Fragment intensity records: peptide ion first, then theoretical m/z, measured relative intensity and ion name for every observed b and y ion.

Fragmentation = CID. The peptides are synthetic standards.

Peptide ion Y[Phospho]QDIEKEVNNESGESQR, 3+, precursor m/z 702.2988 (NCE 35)
260.130; 1 "y4 2+"
303.178; 5 "y2"
332.156; 2 "y6 2+"
372.096; 23 "b2"
390.210; 16 "y3"
429.176; 3 "b6 2+"
453.699; 9 "y8 2+"
487.122; 15 "b3"
493.697; 6 "b7 2+"
510.721; 11 "y9 2+"
519.252; 11 "y4"
543.231; 16 "b8 2+"
560.255; 10 "y10 2+"
576.274; 40 "y5"
600.207; 21 "b4"
624.776; 6 "y11 2+"
657.274; 15 "b10 2+"
663.306; 100 "y6"
688.824; 15 "y12 2+"
721.795; 52 "b11 2+"
729.249; 12 "b5"
753.345; 41 "y13 2+"
765.311; 14 "b12 2+"
792.348; 18 "y7"
793.822; 9 "b13 2+"
809.887; 21 "y14 2+"
857.344; 3 "b6"
858.343; 31 "b14 2+"
867.400; 46 "y15 2+"
901.859; 5 "b15 2+"
906.391; 11 "y8"
931.430; 10 "y16 2+"
965.889; 7 "b16 2+"
986.387; 12 "b7"
1020.434; 13 "y9"
1085.455; 23 "b8"
1119.503; 5 "y10"
1199.498; 11 "b9"
1313.541; 2 "b10"

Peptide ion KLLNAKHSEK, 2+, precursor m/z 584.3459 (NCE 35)
242.186; 4 "b2"
270.679; 1 "b5 2+"
276.155; 2 "y2"
355.270; 6 "b3"
363.187; 17 "y3"
403.256; 1 "b7 2+"
407.214; 3 "y7 2+"
446.772; 2 "b8 2+"
463.756; 21 "y8 2+"
469.313; 16 "b4"
500.246; 30 "y4"
511.293; 50 "b9 2+"
520.298; 100 "y9 2+"
540.350; 8 "b5"
628.341; 10 "y5"
668.445; 30 "b6"
699.378; 9 "y6"
805.504; 6 "b7"
813.421; 21 "y7"
892.536; 7 "b8"
926.505; 30 "y8"
1021.579; 16 "b9"
1039.589; 22 "y9"

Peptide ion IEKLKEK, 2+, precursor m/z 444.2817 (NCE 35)
147.113; 9 "y1"
242.660; 4 "b4 2+"
243.134; 37 "b2"
259.171; 1 "y4 2+"
276.155; 12 "y2"
306.708; 4 "b5 2+"
323.218; 20 "y5 2+"
371.229; 15 "b3"
387.740; 19 "y6 2+"
404.250; 13 "y3"
484.313; 15 "b4"
517.334; 44 "y4"
612.408; 17 "b5"
645.429; 100 "y5"
741.451; 18 "b6"
774.472; 21 "y6"

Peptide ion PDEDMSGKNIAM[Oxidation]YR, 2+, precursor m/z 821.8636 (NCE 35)
338.182; 6 "y2"
342.130; 6 "b3"
456.242; 1 "y7 2+"
457.157; 22 "b4"
485.218; 7 "y3"
528.269; 2 "y9 2+"
544.240; 1 "b10 2+"
556.255; 19 "y4"
588.197; 7 "b5"
593.789; 15 "y10 2+"
651.302; 15 "y11 2+"
653.276; 1 "b12 2+"
669.339; 11 "y5"
675.229; 17 "b6"
715.824; 100 "y12 2+"
732.250; 5 "b7"
773.337; 12 "y13 2+"
783.382; 34 "y6"
860.345; 14 "b8"
911.477; 7 "y7"
968.498; 23 "y8"
974.388; 4 "b9"
1055.530; 30 "y9"
1087.472; 13 "b10"
1158.510; 7 "b11"
1186.571; 21 "y10"
1301.598; 5 "y11"
1305.545; 4 "b12"
1468.608; 3 "b13"

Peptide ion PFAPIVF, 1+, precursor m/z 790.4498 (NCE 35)
245.128; 2 "b2"
265.155; 4 "y2"
316.166; 9 "b3"
413.218; 3 "b4"
475.292; 49 "y4"
526.302; 20 "b5"
546.329; 12 "y5"
625.371; 100 "b6"

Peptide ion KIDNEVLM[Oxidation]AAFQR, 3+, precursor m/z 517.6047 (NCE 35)
175.119; 5 "y1"
225.627; 2 "y3 2+"
261.145; 5 "y4 2+"
296.664; 7 "y5 2+"
303.178; 12 "y2"
350.187; 7 "b6 2+"
357.213; 2 "b3"
370.181; 35 "y6 2+"
406.729; 16 "b7 2+"
426.723; 27 "y7 2+"
450.246; 100 "y3"
471.256; 34 "b4"
476.258; 5 "y8 2+"
480.247; 43 "b8 2+"
521.283; 2 "y4"
540.779; 1 "y9 2+"
551.284; 53 "b10 2+"
592.320; 67 "y5"
597.800; 2 "y10 2+"
600.299; 13 "b5"
624.818; 17 "b11 2+"
655.314; 3 "y11 2+"
688.848; 13 "b12 2+"
699.367; 40 "b6"
711.856; 3 "y12 2+"
739.356; 34 "y6"
812.451; 29 "b7"
852.440; 6 "y7"
959.487; 5 "b8"
1030.524; 3 "b9"
1101.561; 3 "b10"

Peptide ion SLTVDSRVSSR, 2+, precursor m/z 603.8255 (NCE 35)
175.119; 3 "y1"
201.123; 4 "b2"
262.151; 2 "y2"
302.171; 5 "b3"
302.680; 1 "y5 2+"
346.196; 100 "y6 2+"
349.183; 6 "y3"
401.239; 2 "b4"
403.709; 4 "y7 2+"
448.251; 13 "y4"
453.244; 4 "y8 2+"
473.254; 2 "b9 2+"
503.767; 7 "y9 2+"
516.266; 2 "b5"
516.770; 3 "b10 2+"
560.309; 5 "y10 2+"
691.385; 6 "y6"
759.400; 4 "b7"
806.411; 4 "y7"
858.468; 2 "b8"
945.500; 3 "b9"
1006.528; 1 "y9"
1032.532; 7 "b10"

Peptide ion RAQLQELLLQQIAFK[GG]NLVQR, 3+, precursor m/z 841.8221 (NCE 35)
303.178; 14 "y2"
356.204; 4 "b3"
363.698; 3 "b6 2+"
402.246; 25 "y3"
420.240; 9 "b7 2+"
436.259; 4 "y6 2+"
469.288; 6 "b4"
476.782; 14 "b8 2+"
509.793; 11 "y7 2+"
515.330; 17 "y4"
533.324; 27 "b9 2+"
545.312; 15 "y8 2+"
597.347; 30 "b5"
601.854; 11 "y9 2+"
629.373; 67 "y5"
661.383; 36 "b11 2+"
665.883; 6 "y10 2+"
717.925; 25 "b12 2+"
726.389; 44 "b6"
729.912; 5 "y11 2+"
753.444; 10 "b13 2+"
786.454; 10 "y12 2+"
826.978; 3 "b14 2+"
871.511; 44 "y6"
899.539; 3 "y14 2+"
948.047; 17 "b15 2+"
952.557; 76 "b8"
964.060; 1 "y15 2+"
1005.068; 8 "b16 2+"
1018.579; 61 "y7"
1028.089; 2 "y16 2+"
1061.610; 11 "b17 2+"
1065.641; 61 "b9"
1084.631; 1 "y17 2+"
1089.616; 100 "y8"
1111.144; 25 "b18 2+"
1148.660; 2 "y18 2+"
1175.174; 12 "b19 2+"
1184.179; 1 "y19 2+"
1193.700; 42 "b10"
1202.700; 27 "y9"
1321.759; 16 "b11"
1330.759; 14 "y10"
1434.843; 20 "b12"
1458.818; 5 "y11"
1505.880; 13 "b13"
1571.902; 2 "y12"
1652.948; 8 "b14"

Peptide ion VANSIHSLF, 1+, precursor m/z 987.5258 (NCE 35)
485.272; 16 "b5"
503.261; 28 "y4"
616.345; 3 "y5"
622.331; 35 "b6"
703.377; 3 "y6"
709.363; 34 "b7"
817.420; 5 "y7"
822.447; 100 "b8"

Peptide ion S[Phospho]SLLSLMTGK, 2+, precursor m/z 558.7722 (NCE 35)
204.134; 5 "y2"
255.038; 3 "b2"
305.182; 20 "y3"
368.122; 68 "b3"
375.215; 3 "y7 2+"
431.757; 2 "y8 2+"
436.222; 32 "y4"
475.273; 2 "y9 2+"
481.206; 39 "b4"
549.307; 91 "y5"
568.238; 4 "b5"
636.339; 100 "y6"
681.322; 6 "b6"
749.423; 54 "y7"
812.362; 6 "b7"
862.507; 5 "y8"
913.410; 3 "b8"
970.432; 1 "b9"

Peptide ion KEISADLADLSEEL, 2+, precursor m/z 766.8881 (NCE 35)
258.145; 1 "b2"
261.145; 6 "y2"
371.229; 7 "b3"
390.187; 2 "y3"
458.261; 4 "b4"
472.240; 2 "b9 2+"
477.219; 13 "y4"
529.298; 11 "b5"
572.298; 9 "b11 2+"
590.303; 10 "y5"
636.820; 36 "b12 2+"
644.325; 34 "b6"
701.341; 100 "b13 2+"
705.330; 23 "y6"
757.409; 64 "b7"
776.367; 3 "y7"
828.446; 30 "b8"
889.451; 10 "y8"
943.473; 17 "b9"
1004.478; 8 "y9"
1056.557; 36 "b10"
1075.515; 9 "y10"
1143.589; 9 "b11"
1162.547; 7 "y11"
1272.632; 26 "b12"
1275.631; 3 "y12"
1401.674; 3 "b13"

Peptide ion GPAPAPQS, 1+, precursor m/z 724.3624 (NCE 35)
226.119; 8 "b3"
331.161; 63 "y3"
394.208; 18 "b5"
402.198; 2 "y4"
491.261; 1 "b6"
499.251; 100 "y5"
570.288; 7 "y6"
619.320; 19 "b7"

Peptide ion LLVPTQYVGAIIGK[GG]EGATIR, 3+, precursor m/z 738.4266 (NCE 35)
227.175; 3 "b2"
326.244; 3 "b3"
781.438; 1 "y14 2+"
895.992; 1 "y16 2+"
945.511; 100 "y8"
994.052; 7 "y18 2+"

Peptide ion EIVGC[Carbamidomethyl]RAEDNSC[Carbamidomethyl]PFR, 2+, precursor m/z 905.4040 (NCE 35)
419.240; 6 "y3"
448.190; 2 "y7 2+"
458.221; 2 "b8 2+"
548.230; 2 "y9 2+"
579.271; 4 "y4"
626.280; 2 "y10 2+"
666.303; 4 "y5"
706.296; 2 "y11 2+"
715.356; 8 "b6"
734.806; 3 "y12 2+"
780.346; 100 "y6"
784.341; 3 "y13 2+"
786.393; 3 "b7"
818.348; 3 "b14 2+"
840.883; 14 "y14 2+"
895.373; 27 "y7"
915.435; 5 "b8"
1024.415; 6 "y8"
1030.462; 90 "b9"
1095.452; 12 "y9"
1144.505; 2 "b10"
1231.537; 1 "b11"
1391.568; 6 "b12"
1635.689; 2 "b14"